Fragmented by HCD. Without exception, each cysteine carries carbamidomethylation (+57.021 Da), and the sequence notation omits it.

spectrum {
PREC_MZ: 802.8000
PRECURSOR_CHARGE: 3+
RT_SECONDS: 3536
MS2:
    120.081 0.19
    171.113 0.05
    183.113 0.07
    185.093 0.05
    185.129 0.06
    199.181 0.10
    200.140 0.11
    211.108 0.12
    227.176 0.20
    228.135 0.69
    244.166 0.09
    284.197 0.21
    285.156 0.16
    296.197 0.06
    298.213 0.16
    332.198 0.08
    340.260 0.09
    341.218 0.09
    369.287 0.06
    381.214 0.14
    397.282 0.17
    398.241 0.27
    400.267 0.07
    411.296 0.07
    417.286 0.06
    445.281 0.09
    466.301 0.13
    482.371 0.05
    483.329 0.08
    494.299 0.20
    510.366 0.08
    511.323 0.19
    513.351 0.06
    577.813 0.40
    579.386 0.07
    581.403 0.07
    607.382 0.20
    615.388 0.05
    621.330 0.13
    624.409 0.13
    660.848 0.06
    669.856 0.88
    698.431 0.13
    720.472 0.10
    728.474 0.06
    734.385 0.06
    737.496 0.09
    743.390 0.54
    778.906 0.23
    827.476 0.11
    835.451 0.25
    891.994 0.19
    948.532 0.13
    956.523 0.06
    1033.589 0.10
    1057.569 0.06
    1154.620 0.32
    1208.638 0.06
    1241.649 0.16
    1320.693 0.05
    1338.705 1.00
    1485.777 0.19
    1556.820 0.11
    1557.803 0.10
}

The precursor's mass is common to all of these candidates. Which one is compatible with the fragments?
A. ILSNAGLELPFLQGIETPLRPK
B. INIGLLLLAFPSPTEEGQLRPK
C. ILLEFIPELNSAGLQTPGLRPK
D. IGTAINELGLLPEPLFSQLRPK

Option B, INIGLLLLAFPSPTEEGQLRPK. Matched b and y ions by option: 4 for A, 27 for B, 5 for C and 4 for D.

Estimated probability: 0.99
Annotated peaks: imm. F 120.08, IG internal 171.11, PS internal 185.09, LA internal 185.13, LL-CO internal 199.18, a2 200.14, b2-NH3 211.11, LL internal 227.18, b2 228.14, y2 244.17, IGL internal 284.20, NIG internal 285.16, LLA internal 298.21, LAF internal 332.20, LLL internal 340.26, b3 341.22, b4-NH3 381.21, IGLL internal 397.28, b4 398.24, y3 400.27, LLLA internal 411.30, LLAF internal 445.28, a5 483.33, b5-NH3 494.30, b5 511.32, y4 513.35, y10^2 577.81, b6-NH3 607.38, y11^2 621.33, b6 624.41, y12-H2O^2 660.85, y12^2 669.86, y6 698.43, b7-NH3 720.47, y13-H2O^2 734.39, b7 737.50, y13^2 743.39, y14^2 778.91, y7 827.48, y15^2 835.45, y16^2 891.99, y17^2 948.53, y8 956.52, y19^2 1033.59, y9 1057.57, y10 1154.62, y11 1241.65, y12-H2O 1320.69, y12 1338.71, y13 1485.78, y14 1556.82